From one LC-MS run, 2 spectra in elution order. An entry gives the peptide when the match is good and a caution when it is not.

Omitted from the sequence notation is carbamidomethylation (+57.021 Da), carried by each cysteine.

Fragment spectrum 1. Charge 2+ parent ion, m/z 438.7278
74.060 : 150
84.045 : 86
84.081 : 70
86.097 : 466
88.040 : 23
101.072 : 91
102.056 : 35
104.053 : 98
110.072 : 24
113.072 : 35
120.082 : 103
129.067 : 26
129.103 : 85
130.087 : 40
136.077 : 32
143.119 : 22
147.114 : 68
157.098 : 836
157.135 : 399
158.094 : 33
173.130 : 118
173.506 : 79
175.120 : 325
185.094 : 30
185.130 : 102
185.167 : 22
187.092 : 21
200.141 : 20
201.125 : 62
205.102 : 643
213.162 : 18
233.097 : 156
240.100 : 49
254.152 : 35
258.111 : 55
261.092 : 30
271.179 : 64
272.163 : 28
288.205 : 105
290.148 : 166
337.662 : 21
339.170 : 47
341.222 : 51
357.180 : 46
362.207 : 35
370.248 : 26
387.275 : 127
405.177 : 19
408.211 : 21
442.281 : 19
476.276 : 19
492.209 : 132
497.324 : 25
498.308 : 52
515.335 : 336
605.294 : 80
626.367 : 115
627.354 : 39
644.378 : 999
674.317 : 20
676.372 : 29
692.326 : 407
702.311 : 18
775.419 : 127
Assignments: y1 at 175.120; y2 at 290.148; y3 at 405.177; y4 at 492.209; y5 at 605.294; y6 at 692.326; b2 at 185.130; b3 at 272.163; y1-NH3 at 158.094; y6-H2O at 674.317; y6-H2O 2+ at 337.662; b3-H2O at 254.152; a2 at 157.135; imm L/I at 86.097; imm D at 88.040
Likeliest peptide: ALSLSDDR
Match confidence: 0.99
Modifications: none
Termini: one end was not made by the enzyme

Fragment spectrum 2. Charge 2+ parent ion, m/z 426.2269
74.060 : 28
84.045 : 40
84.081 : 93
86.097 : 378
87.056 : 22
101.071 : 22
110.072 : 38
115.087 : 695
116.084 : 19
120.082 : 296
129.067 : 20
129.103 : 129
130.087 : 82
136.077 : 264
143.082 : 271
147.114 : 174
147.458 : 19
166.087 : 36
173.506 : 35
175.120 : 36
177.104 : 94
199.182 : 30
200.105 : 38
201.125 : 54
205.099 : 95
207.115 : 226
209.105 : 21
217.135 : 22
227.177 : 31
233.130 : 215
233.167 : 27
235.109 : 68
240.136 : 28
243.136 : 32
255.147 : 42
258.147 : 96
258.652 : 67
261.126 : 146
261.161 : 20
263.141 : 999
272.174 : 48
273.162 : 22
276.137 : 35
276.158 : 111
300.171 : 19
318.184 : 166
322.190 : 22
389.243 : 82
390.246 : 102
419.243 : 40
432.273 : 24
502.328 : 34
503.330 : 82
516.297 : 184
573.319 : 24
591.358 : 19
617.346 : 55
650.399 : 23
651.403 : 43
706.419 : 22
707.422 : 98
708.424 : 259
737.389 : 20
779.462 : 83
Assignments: y1 at 175.120; y2 at 272.174; y3 at 419.243; y4 at 516.297; y4 2+ at 258.652; y5 at 617.346; b2 at 235.109; y2-NH3 at 255.147; y5-H2O 2+ at 300.171; a2 at 207.115; imm T at 74.060; imm F at 120.082
Likeliest peptide: SFTPFPR
Match confidence: 0.80

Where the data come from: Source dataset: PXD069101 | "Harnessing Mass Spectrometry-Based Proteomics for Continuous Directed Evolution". The biological source of the sample is Saccharomyces cerevisiae. Conditions of this sample: method: nano C18 LC, Orbitrap Fusion DDA, label-free. Proteolysis was carried out with trypsin. Fragmentation technique: HCD.